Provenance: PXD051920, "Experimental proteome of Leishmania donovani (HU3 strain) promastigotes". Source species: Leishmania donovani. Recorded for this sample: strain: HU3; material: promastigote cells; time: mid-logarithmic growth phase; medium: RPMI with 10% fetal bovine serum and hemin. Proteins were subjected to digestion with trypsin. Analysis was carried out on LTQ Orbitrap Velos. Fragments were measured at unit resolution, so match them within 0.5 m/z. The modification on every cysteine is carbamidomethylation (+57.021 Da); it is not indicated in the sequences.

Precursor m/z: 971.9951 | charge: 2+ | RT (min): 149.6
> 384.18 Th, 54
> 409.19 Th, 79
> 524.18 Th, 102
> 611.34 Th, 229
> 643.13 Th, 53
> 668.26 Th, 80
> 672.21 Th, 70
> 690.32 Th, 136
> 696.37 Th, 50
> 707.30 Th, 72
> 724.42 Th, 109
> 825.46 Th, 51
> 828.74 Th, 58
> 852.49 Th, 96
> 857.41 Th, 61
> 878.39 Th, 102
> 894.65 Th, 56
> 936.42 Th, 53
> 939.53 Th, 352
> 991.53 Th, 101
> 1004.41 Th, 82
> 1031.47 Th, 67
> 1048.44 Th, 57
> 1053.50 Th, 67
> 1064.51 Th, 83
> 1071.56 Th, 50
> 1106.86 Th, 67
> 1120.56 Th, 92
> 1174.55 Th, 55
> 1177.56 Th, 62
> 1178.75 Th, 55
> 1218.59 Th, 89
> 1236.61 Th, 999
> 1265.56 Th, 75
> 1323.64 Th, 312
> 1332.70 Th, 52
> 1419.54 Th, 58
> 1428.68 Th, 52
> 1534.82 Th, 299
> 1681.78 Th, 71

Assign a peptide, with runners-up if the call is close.
FFNPNSPSLSQLSYVSR 0.99

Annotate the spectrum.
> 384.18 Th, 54 [unassigned]
> 409.19 Th, 79 [b3]
> 524.18 Th, 102 [y4]
> 611.34 Th, 229 [y5]
> 643.13 Th, 53 [unassigned]
> 668.26 Th, 80 [unassigned]
> 672.21 Th, 70 [unassigned]
> 690.32 Th, 136 [b6-NH3]
> 696.37 Th, 50 [unassigned]
> 707.30 Th, 72 [b6]
> 724.42 Th, 109 [y6]
> 825.46 Th, 51 [unassigned]
> 828.74 Th, 58 [unassigned]
> 852.49 Th, 96 [y7]
> 857.41 Th, 61 [unassigned]
> 878.39 Th, 102 [unassigned]
> 894.65 Th, 56 [unassigned]
> 936.42 Th, 53 [unassigned]
> 939.53 Th, 352 [y8]
> 991.53 Th, 101 [unassigned]
> 1004.41 Th, 82 [b9]
> 1031.47 Th, 67 [unassigned]
> 1048.44 Th, 57 [unassigned]
> 1053.50 Th, 67 [unassigned]
> 1064.51 Th, 83 [unassigned]
> 1071.56 Th, 50 [unassigned]
> 1106.86 Th, 67 [unassigned]
> 1120.56 Th, 92 [unassigned]
> 1174.55 Th, 55 [unassigned]
> 1177.56 Th, 62 [unassigned]
> 1178.75 Th, 55 [unassigned]
> 1218.59 Th, 89 [y11-H2O]
> 1236.61 Th, 999 [y11]
> 1265.56 Th, 75 [unassigned]
> 1323.64 Th, 312 [y12]
> 1332.70 Th, 52 [b12]
> 1419.54 Th, 58 [unassigned]
> 1428.68 Th, 52 [unassigned]
> 1534.82 Th, 299 [y14]
> 1681.78 Th, 71 [b15]

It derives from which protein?
Glycosomal membrane like protein (CGC21_15755, A0A3Q8IB71), residues 104 to 120; it is shared, with other genes numbering 1.

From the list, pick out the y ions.
y4, y5, y6, y7, y8, y11, y12 and y14.